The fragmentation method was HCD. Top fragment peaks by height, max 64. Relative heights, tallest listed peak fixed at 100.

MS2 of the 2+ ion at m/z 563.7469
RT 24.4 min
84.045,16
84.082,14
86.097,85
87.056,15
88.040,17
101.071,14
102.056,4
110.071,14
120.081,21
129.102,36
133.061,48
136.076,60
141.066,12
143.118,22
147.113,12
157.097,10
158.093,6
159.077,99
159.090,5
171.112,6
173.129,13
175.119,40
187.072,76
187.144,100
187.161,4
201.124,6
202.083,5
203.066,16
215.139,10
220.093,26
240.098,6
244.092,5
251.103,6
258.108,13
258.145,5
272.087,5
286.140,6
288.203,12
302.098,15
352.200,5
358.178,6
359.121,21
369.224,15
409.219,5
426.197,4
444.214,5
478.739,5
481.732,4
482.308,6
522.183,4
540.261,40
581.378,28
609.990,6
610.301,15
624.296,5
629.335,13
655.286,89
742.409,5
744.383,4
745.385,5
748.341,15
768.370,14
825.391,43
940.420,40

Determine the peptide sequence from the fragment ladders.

The precursor's neutral mass is 1125.479 Da, given m/z 563.7469 and charge 2+.

y series read C-terminus first; origin at water plus a proton (19.018):
y1 175.119: +156.101 = R
y3 409.219: +234.100 = a gap that may be A + Y, or F + S, or H + P (this step gives no order)
y4 540.261: +131.042 = M
y5 655.286: +115.025 = D
y6 768.370: +113.084 = L/I
y7 825.391: +57.021 = G
y8 940.420: +115.029 = D
Taking the last y ion from MH+ leaves 186.07 = a gap that may be W, or A + D, or E + G (this step gives no order)

b-ion series, N-terminus onward, starting at 1.007 (a proton):
b 187.072: +186.065 = a gap that may be W, or A + D, or E + G (this step gives no order)
b 302.098: +115.026 = D
b 359.121: +57.023 = G

These steps get as far as {186.065}DGLDM{234.100}R, leaving the gaps open. L = Leu or Ile.

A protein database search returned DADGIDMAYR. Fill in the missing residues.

DA weighs 186.064, for the gap of 186.065.
AY weighs 234.100, for the gap of 234.100.
Peptide mass: 1125.476 Da (calculated).

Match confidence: 99%
What each peak is: 159.077 -> a2 | 655.286 -> y5 | 86.097 -> imm. L/I | 187.072 -> b2 | 136.076 -> imm. Y | 825.391 -> y7 | 940.420 -> y8 | 540.261 -> y4 | 175.119 -> y1 | 143.118 -> internal GI-28 | 359.121 -> b4 | 88.040 -> a1 | 302.098 -> b3 | 768.370 -> y6 | 158.093 -> y1-17 | 286.140 -> internal DGI | 171.112 -> internal GI | 409.219 -> y3 | 244.092 -> internal ADG